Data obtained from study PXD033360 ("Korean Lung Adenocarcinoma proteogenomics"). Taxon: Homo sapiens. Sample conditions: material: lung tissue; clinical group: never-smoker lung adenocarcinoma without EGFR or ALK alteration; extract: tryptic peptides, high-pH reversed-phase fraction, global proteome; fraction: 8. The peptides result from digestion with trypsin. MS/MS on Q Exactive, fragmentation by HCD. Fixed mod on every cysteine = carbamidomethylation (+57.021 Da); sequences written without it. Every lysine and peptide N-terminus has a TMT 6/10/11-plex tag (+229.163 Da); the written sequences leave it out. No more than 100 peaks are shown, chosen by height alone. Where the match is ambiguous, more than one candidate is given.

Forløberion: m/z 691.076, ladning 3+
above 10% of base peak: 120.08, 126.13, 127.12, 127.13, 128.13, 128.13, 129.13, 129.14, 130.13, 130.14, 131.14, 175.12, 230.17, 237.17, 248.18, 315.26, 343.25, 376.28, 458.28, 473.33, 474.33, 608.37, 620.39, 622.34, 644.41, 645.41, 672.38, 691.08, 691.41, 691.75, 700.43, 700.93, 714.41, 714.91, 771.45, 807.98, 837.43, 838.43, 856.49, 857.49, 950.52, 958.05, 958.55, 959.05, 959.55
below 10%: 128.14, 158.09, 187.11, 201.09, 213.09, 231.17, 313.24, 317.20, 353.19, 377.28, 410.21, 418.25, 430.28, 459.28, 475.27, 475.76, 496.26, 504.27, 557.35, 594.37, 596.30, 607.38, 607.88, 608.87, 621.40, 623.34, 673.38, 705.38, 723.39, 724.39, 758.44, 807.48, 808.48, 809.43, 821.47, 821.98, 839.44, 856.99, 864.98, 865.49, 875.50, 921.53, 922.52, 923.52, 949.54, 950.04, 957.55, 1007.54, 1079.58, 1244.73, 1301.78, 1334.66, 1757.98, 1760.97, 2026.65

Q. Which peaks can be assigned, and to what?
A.
128.13  tag reporter
230.17  cleaved tag
691.41  precursor+++ 13C
691.08  precursor+++
127.12  tag reporter
458.28  b2
128.13  tag reporter
127.13  tag reporter
691.75  precursor+++ 13C2
129.14  tag reporter
672.38  b4
644.41  y6
175.12  y1
714.41  b9++
608.37  b7++
129.13  tag reporter
131.14  tag reporter
856.49  y8
857.49  y8 13C
130.14  tag reporter
130.13  tag reporter
700.43  y11++
126.13  tag reporter
645.41  y6 13C
771.45  b5
714.91  b9++ 13C
343.25  b1
700.93  y11++ 13C
315.26  a1
673.38  b4 13C
821.47  b11++
158.09  y1-NH3
231.17  cleaved tag 13C
459.28  b2 13C
821.98  b11++ 13C
557.35  b3
608.87  b7++ 13C
807.48  y13++
607.88  y9++ 13C
128.14  tag reporter
607.38  y9++
430.28  y4
864.98  y14++

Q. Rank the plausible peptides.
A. IDVDVSKPDLTAALR (near certain)

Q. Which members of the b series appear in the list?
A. b1, b2, b3, b4, b5, b7, b9 and b11.

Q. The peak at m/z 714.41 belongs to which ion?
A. It is b9++ at m/z 714.41: the first 9 residues (IDVDVSKPD), charge 2+.

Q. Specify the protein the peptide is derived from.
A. Vimentin (VIM, P08670), residues 256 to 270.

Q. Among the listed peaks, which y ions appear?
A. y1, y4, y6, y8, y9, y11, y13 and y14.